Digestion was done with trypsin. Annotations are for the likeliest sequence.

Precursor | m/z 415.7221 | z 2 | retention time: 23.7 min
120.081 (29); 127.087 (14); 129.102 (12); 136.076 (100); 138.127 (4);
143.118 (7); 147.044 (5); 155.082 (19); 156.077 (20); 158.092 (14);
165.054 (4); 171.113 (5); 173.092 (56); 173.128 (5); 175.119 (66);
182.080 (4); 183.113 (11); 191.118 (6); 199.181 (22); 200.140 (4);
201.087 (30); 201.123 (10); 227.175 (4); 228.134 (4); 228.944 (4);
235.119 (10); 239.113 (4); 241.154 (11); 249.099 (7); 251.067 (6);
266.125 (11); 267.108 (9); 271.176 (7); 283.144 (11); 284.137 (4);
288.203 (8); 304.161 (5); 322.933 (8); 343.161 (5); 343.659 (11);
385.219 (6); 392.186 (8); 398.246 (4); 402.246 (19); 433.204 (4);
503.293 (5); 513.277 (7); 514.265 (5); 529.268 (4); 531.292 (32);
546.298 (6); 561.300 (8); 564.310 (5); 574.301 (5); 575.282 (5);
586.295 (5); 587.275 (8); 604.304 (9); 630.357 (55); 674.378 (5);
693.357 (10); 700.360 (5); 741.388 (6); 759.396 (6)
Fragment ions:
175.119  y1
288.203  y2
402.246  y3
531.292  y4
630.357  y5
759.396  y6
201.087  b2
158.092  y1-NH3
271.176  y2-NH3
385.219  y3-NH3
513.277  y4-H2O
514.265  y4-NH3
741.388  y6-H2O
173.092  a2
343.161  int. VEN
Candidate sequences:
#1 AEVENLR	99%
Precursor mass error: +0.3 ppm
Share of listed intensity explained: 40%
Bonds covered: 6 of 6
Source protein: methylcrotonoyl-CoA carboxylase (PTSG_07824, F2UGF7)
Protein positions: 33-39
Species: Salpingoeca rosetta
Precursor neutral mass: 829.430 Da
Residues whose order the peaks leave open: none